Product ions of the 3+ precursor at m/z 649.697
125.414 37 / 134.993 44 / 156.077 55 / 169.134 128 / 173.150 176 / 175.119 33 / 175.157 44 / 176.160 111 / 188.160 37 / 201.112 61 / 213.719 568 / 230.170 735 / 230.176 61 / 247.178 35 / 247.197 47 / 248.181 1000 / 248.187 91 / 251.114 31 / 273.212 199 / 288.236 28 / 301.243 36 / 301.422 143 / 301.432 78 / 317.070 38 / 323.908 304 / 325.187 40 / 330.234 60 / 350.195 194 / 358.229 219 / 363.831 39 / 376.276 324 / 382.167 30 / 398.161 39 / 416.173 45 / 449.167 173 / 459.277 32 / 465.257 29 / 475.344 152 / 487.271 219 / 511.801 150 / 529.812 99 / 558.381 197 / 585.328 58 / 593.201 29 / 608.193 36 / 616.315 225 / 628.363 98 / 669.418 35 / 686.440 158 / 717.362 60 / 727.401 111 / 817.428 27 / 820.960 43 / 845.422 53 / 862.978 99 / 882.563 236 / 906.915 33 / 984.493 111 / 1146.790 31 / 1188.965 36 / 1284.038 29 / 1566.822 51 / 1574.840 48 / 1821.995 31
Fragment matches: 376.276 y1 | 475.344 y2 | 358.229 b1 | 487.271 b2 | 616.315 b3 | 717.362 b4 | 845.422 b5 | 558.381 y3-CH4SO | 686.440 y4-CH4SO | 882.563 y6-CH4SO | 984.493 b6-NH3 | 330.234 a1 | 459.277 a2 | 817.428 a5 | 628.363 prec-CH4SO^3 | 230.170 cleaved tag
Proposed sequence: [TMT6plex]-QEETQRPVQM[Oxidation]VK[TMT6plex] (firm, 99%)
Calculated mass: 1946.0661 Da | Intensity explained: 37% | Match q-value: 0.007 | Protein's organism: Mus musculus

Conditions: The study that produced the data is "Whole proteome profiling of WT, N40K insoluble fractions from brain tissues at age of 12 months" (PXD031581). Species of origin: Mus musculus. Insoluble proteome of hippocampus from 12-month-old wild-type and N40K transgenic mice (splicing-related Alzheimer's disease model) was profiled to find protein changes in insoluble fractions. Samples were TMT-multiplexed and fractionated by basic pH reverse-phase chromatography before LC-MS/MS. Sample details: run type: fraction series; material: hippocampus; time: 12 months of age; extract: RIPA-insoluble fraction (8 M urea, 2% SDS); tmt mix: wild type and N40K transgenic; fraction: 36. The peptides come from proteins digested with trypsin. MS instrument: Q Exactive HF | fragmentation: HCD.